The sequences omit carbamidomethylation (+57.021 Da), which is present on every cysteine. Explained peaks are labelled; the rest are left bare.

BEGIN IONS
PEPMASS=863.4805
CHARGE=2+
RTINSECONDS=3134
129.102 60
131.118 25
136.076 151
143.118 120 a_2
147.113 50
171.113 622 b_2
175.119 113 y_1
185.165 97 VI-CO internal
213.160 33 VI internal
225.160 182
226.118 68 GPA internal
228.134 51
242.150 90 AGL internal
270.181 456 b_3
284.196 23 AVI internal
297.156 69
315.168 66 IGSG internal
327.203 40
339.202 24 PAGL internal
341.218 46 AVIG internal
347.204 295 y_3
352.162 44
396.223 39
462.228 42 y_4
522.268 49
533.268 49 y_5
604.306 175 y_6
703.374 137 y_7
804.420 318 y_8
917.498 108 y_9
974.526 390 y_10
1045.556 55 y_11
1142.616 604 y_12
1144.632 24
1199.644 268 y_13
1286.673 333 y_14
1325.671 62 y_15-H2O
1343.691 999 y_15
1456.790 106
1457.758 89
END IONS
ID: VAVIGSGPAGLTVAADTAR
How sure: very high
Molecular formula: C74H128N22O25
Monoisotopic mass: 1724.9421 Da
Mass error: +2.5 ppm
Bond coverage: 16 of 18
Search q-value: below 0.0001
From protein: NADPH-dependent glutamate synthase (sudA, A0A0B7GTF1)
Protein positions: 180-198

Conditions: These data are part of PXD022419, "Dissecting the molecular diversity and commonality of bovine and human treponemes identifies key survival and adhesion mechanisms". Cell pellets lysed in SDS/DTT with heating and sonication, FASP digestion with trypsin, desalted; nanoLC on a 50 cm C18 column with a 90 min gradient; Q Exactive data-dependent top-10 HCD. Conditions of this sample: material: cell pellet. Proteolysis: trypsin. Run on Q Exactive.